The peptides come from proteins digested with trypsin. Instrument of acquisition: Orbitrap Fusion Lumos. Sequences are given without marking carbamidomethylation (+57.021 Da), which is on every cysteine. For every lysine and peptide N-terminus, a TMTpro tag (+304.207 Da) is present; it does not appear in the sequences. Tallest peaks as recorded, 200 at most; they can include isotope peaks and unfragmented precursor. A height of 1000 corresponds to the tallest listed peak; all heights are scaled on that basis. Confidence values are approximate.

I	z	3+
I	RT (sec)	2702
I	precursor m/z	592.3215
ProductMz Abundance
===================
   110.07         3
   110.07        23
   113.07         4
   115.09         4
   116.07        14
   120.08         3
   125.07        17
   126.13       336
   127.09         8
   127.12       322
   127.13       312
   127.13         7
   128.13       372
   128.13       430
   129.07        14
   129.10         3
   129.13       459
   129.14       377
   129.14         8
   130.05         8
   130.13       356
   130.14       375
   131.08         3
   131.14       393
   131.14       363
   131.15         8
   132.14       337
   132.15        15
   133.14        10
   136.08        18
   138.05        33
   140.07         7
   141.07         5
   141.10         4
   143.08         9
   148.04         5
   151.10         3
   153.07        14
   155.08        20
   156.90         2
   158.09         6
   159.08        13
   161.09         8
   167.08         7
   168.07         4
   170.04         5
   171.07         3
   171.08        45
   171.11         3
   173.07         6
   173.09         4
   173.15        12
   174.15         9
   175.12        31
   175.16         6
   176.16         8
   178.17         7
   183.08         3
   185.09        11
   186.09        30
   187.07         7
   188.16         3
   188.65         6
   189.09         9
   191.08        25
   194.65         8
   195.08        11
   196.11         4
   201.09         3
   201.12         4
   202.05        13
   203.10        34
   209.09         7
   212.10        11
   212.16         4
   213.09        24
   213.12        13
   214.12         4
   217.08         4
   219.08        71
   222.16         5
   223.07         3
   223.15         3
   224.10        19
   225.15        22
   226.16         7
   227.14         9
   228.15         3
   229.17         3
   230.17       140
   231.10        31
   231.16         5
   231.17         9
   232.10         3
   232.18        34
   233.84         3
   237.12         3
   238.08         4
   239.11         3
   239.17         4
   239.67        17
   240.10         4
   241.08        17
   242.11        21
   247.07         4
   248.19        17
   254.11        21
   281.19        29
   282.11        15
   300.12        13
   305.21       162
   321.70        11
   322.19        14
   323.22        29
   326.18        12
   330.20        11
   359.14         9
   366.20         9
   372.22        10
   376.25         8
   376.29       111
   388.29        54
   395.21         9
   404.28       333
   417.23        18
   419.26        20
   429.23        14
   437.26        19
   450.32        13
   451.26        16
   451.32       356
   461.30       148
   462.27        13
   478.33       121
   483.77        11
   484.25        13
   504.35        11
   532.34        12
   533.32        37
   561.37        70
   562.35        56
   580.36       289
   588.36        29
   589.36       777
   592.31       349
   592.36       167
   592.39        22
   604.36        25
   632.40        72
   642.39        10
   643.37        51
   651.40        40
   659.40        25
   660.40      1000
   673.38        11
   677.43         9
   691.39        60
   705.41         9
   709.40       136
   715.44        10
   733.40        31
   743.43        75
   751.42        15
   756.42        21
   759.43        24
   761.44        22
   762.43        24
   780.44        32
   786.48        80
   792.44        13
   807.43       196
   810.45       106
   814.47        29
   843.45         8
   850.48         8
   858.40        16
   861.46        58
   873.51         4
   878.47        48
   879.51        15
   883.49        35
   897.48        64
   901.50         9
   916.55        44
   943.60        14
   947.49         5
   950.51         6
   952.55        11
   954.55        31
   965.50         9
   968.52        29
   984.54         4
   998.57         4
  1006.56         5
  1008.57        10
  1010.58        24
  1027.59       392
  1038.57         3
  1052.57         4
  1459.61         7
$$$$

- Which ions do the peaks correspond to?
    451.32 y1 +K
  226.16 y1 2+
  580.36 y2 +E
  709.40 y3 +E
  810.45 y4 +T
  897.48 y5 +S
  968.52 y6 +A
  404.28 b1 +V
  461.30 b2 +G
  589.36 b3 +Q
  660.40 b4 +A
  807.43 b5 +M(+15.99)
  878.47 b6 +A
  965.50 b7 +S
  562.35 y2-H2O
  691.39 y3-H2O
  792.44 y4-H2O
  950.51 y6-H2O
  642.39 b4-H2O
  643.37 b4-NH3
  743.43 b5-CH4SO
  814.47 b6-CH4SO
  901.50 b7-CH4SO
  947.49 b7-H2O
  376.29 a1
  561.37 a3
  632.40 a4
  850.48 a6
  131.08 internal AS-CO
  141.07 internal AS-H2O
  158.09 internal GQ-CO
  159.08 internal AS
  161.09 internal ST-CO
  171.08 internal ST-H2O
  186.09 internal GQ
  189.09 internal ST
  191.08 internal AM(+15.99)-CO
  203.10 internal TE-CO
  213.09 internal TE-H2O
  219.08 internal AM(+15.99)
  231.10 internal TE
  305.21 cleaved tag
  126.13 reporter
  127.12 reporter
  127.13 reporter
  127.13 reporter
  128.13 reporter
  128.13 reporter
  129.13 reporter
  129.14 reporter
  129.14 reporter
  130.13 reporter
  130.14 reporter
  131.14 reporter
  131.14 reporter
  131.15 reporter
  132.14 reporter
  132.15 reporter
  133.14 reporter
  232.10 internal TE 13C

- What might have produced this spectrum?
  VGQAM(+15.99)ASTEEK
How sure: secure, 99%

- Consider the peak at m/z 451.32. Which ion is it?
  That peak, m/z 451.32, is y1: the last residue (K), charge 1+.

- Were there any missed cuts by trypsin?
  It has none.

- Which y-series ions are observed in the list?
  y1, y2, y3, y4, y5 and y6.

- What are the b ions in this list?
  b1, b2, b3, b4, b5, b6 and b7.